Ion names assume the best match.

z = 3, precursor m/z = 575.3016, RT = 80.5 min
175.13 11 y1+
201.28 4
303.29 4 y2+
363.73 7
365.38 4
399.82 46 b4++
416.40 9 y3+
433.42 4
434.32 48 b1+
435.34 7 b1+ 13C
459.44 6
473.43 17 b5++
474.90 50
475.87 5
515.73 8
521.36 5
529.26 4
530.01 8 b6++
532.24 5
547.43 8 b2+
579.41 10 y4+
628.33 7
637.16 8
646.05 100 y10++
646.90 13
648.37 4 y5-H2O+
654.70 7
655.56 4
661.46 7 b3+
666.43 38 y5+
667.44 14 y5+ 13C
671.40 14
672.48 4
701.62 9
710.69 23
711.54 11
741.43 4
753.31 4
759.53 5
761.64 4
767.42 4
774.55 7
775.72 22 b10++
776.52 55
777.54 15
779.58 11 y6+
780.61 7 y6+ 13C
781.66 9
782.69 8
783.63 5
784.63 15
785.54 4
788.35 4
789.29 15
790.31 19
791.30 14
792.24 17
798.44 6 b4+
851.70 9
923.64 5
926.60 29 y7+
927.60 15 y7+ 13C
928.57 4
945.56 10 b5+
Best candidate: (+304.21)-ELNDFISYLQR plus a sodium ion in place of a proton (+21.982 Da), site not determined
Match confidence: probable
Source protein: Protein disulfide-isomerase A3 (Pdia3, P11598) | Position in protein: 472-482

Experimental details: The sample is from Rattus rattus. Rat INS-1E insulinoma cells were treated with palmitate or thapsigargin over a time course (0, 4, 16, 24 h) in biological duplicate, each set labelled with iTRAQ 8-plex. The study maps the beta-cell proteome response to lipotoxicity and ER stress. Digestion enzyme: trypsin. Acquisition details: instrument LTQ Orbitrap Velos, fragmentation CID. Fragment tolerance: 0.5 m/z.